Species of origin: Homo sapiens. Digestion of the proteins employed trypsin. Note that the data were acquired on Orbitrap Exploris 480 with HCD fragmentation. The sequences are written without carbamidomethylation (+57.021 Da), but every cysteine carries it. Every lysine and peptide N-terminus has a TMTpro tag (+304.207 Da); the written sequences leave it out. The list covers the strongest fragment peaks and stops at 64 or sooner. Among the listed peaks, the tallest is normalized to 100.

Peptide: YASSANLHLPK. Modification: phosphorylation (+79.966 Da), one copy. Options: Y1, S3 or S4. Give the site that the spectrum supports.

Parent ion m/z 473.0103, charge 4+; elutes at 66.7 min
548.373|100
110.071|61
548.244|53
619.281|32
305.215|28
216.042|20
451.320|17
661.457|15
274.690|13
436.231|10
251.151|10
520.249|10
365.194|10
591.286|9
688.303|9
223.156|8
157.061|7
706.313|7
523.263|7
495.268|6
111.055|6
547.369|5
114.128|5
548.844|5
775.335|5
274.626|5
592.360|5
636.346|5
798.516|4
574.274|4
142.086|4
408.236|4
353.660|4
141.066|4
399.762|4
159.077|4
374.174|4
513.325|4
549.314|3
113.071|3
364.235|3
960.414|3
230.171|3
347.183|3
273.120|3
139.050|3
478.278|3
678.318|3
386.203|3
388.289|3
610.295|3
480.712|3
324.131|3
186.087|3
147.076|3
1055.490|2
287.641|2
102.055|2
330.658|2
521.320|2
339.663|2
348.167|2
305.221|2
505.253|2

The assignment to Y1 agrees with b1+ at 548.244 and b2+ at 619.281, while the assignment to S3 does not. Evidence: b1+ at 548.244, b2+ at 619.281 and b3+ at 706.313. Fits Y1. Does not fit S4. Site = Y1; peptide = Y[Phospho]ASSANLHLPK.

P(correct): 0.99
Fragment ions:
110.071 → immonium H
141.066 → internal AS-H2O
159.077 → internal AS
186.087 → internal AN
216.042 → immonium Y(ph)
223.156 → internal LH-CO
251.151 → internal LH
273.120 → internal SAN
274.690 → y2++
305.215 → cleaved tag
364.235 → internal LHL
365.194 → internal NLH
386.203 → internal SANL
399.762 → y4++
436.231 → internal ANLH
451.320 → y1+
478.278 → internal NLHL
513.325 → y6++
520.249 → a1+
548.244 → b1+
548.373 → y2+
548.844 → y7++
591.286 → a2+
592.360 → y8++
619.281 → b2+
661.457 → y3+
678.318 → a3+
688.303 → b3-H2O+
706.313 → b3+
775.335 → b4-H2O+
798.516 → y4+
960.414 → b6-H2O+